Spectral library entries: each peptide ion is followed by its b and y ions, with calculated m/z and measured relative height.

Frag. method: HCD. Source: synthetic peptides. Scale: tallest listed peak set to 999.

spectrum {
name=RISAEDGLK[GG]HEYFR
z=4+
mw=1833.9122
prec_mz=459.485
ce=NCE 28
175.119:70 = y1
270.192:120 = b2
279.156:30 = b5²⁺
322.187:70 = y2
336.669:20 = b6²⁺
357.224:330 = b3
369.530:120 = y7³⁺
376.180:90 = y5²⁺
388.537:70 = y8³⁺
426.879:80 = y9³⁺
428.262:999 = b4
485.251:160 = y3
493.572:10 = y11³⁺
497.249:330 = y6²⁺
553.791:230 = y7²⁺
557.304:380 = b5
582.301:599 = y8²⁺
614.293:200 = y4
639.815:789 = y9²⁺
672.331:160 = b6
675.842:30 = b11²⁺
704.336:130 = y10²⁺
729.353:100 = b7
739.855:20 = y11²⁺
751.352:240 = y5
842.437:30 = b8
993.490:30 = y6
}

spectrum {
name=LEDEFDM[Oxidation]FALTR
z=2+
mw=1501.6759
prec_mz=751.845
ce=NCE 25
175.119:200 = y1
243.134:999 = b2
276.167:549 = y2
358.161:500 = b3
389.251:549 = y3
460.288:390 = y4
487.203:300 = b4
508.747:170 = y8²⁺
573.268:20 = y9²⁺
607.356:300 = y5
630.782:170 = y10²⁺
634.272:90 = b5
695.303:70 = y11²⁺
749.299:70 = b6
754.392:240 = y6
869.419:519 = y7
896.334:30 = b7
1016.487:470 = y8
1043.403:30 = b8
1114.440:50 = b9
1145.530:160 = y9
1227.524:30 = b10
1260.557:599 = y10
1389.599:60 = y11
}

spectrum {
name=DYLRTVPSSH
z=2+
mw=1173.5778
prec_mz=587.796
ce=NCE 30
156.077:999 = y1
243.109:260 = y2
279.098:60 = b2
330.141:60 = y3
374.703:10 = b6²⁺
427.194:470 = y4
448.751:30 = y8²⁺
526.262:20 = y5
530.283:240 = y9²⁺
548.283:40 = b4
627.310:20 = y6
649.330:50 = b5
748.399:350 = b6
783.411:20 = y7
845.452:20 = b7
896.495:30 = y8
932.484:150 = b8
1019.516:380 = b9
}

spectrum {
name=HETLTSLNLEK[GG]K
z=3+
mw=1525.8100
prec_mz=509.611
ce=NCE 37
147.113:240 = y1
267.109:949 = b2
316.192:40 = y4²⁺
368.156:699 = b3
389.251:999 = y2
481.241:500 = b4
518.293:509 = y3
582.288:240 = b5
631.377:669 = y4
669.320:579 = b6
745.420:669 = y5
782.404:130 = b7
896.447:170 = b8
945.536:50 = y7
}

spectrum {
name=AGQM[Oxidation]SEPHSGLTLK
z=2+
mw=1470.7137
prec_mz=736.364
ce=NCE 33
129.066:90 = b2
147.113:210 = y1
257.124:330 = b3
260.197:140 = y2
361.245:140 = y3
404.160:140 = b4
426.751:60 = y8²⁺
474.329:30 = y4
491.192:40 = b5
531.350:120 = y5
534.788:20 = y10²⁺
556.245:60 = b11²⁺
606.769:20 = b12²⁺
608.306:130 = y11²⁺
618.382:240 = y6
620.234:60 = b6
672.335:80 = y12²⁺
700.846:100 = y13²⁺
755.441:110 = y7
852.494:999 = y8
854.346:40 = b8
941.378:30 = b9
981.536:100 = y9
998.400:30 = b10
1068.568:300 = y10
1111.484:40 = b11
1212.531:30 = b12
1215.604:80 = y11
1325.615:20 = b13
}

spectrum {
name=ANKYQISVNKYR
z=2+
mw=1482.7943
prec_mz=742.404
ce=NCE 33
175.119:130 = y1
186.087:90 = b2
314.182:130 = b3
338.182:90 = y2
466.277:50 = y3
477.246:310 = b4
504.285:20 = y8²⁺
580.320:140 = y4
585.817:50 = y9²⁺
605.304:110 = b5
649.864:280 = y10²⁺
679.389:130 = y5
706.886:110 = y11²⁺
718.388:60 = b6
766.421:829 = y6
805.420:20 = b7
879.505:629 = y7
1007.563:999 = y8
1018.532:20 = b9
1170.627:889 = y9
1298.722:70 = y10
}

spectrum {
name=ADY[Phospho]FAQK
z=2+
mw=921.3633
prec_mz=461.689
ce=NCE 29
147.113:400 = y1
187.071:350 = b2
275.171:240 = y2
346.208:370 = y3
426.170:160 = y6²⁺
430.101:529 = b3
493.277:500 = y4
577.169:320 = b4
648.207:160 = b5
736.307:949 = y5
851.333:999 = y6
}

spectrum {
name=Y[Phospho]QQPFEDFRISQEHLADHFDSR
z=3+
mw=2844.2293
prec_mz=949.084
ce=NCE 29
175.119:40 = y1
262.151:669 = y2
372.096:509 = b2
500.154:260 = b3
549.260:90 = y9²⁺
661.305:370 = y5
776.332:140 = y6
847.369:160 = y7
929.453:410 = y15²⁺
943.399:220 = b14²⁺
960.453:140 = y8
986.967:130 = y16²⁺
1092.973:60 = b17²⁺
1125.022:80 = y18²⁺
1173.549:999 = y19²⁺
1237.578:90 = y20²⁺
1292.550:80 = b20²⁺
}

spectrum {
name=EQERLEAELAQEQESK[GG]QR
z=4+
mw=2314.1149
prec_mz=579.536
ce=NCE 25
175.119:90 = y1
258.108:150 = b2
273.161:20 = y3²⁺
303.178:180 = y2
316.677:50 = y4²⁺
381.199:30 = y5²⁺
382.855:10 = y8³⁺
387.151:20 = b3
393.193:30 = b6²⁺
406.534:70 = y9³⁺
428.712:30 = b7²⁺
444.229:130 = y10³⁺
445.228:50 = y6²⁺
487.243:20 = y11³⁺
493.233:130 = b8²⁺
509.749:130 = y7²⁺
510.922:40 = y12³⁺
543.252:30 = b4
545.315:130 = y3
549.775:130 = b9²⁺
573.779:340 = y8²⁺
585.293:130 = b10²⁺
609.297:999 = y9²⁺
632.347:460 = y4
643.664:90 = y15³⁺
649.323:70 = b11²⁺
656.336:30 = b5
665.839:759 = y10²⁺
686.679:250 = y16³⁺
713.844:50 = b12²⁺
714.342:30 = b17³⁺
729.365:40 = y17³⁺
730.360:300 = y11²⁺
761.390:400 = y5
765.879:440 = y12²⁺
785.379:60 = b6
830.400:60 = y13²⁺
856.416:60 = b7
886.942:20 = y14²⁺
889.449:280 = y6
985.458:170 = b8
1018.491:250 = y7
1098.543:40 = b9
1146.550:60 = y8
1169.580:50 = b10
1217.587:30 = y9
}

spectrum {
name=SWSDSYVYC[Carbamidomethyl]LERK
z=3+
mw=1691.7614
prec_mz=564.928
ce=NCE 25
147.113:20 = y1
274.119:230 = b2
303.214:20 = y2
432.257:10 = y3
484.255:10 = y7²⁺
545.341:10 = y4
609.303:80 = y9²⁺
666.816:70 = y10²⁺
705.371:30 = y5
710.332:999 = y11²⁺
803.372:30 = y12²⁺
868.435:50 = y6
967.503:20 = y7
}